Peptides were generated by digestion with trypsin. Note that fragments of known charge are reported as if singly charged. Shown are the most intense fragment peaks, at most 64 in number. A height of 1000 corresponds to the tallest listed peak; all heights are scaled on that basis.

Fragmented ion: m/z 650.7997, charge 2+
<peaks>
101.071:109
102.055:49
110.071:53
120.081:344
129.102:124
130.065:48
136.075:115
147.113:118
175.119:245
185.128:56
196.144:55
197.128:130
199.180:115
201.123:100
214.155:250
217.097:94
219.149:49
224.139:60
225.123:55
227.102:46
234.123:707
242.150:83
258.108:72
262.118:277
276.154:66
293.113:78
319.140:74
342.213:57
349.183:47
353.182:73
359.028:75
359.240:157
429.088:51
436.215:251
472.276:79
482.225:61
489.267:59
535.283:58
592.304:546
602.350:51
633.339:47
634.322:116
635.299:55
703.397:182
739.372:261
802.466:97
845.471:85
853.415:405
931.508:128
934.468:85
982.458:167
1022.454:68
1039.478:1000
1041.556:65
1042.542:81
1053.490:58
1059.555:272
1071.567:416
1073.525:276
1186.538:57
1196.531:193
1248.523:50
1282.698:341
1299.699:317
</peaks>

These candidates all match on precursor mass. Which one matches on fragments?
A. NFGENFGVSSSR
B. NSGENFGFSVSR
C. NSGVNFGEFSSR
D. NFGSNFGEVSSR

The answer is A. Matched b and y ion counts: 12 for A, 2 for B, 3 for C and 8 for D.

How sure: 0.99
Peak assignments:
m/z 102.06: E immonium
m/z 120.08: F immonium
m/z 175.12: y1
m/z 234.12: a2
m/z 262.12: b2
m/z 319.14: b3
m/z 349.18: y3
m/z 436.22: y4
m/z 535.28: y5
m/z 592.30: y6
m/z 739.37: y7
m/z 853.42: y8
m/z 982.46: y9
m/z 1022.45: y10-NH3
m/z 1039.48: y10
m/z 1186.54: y11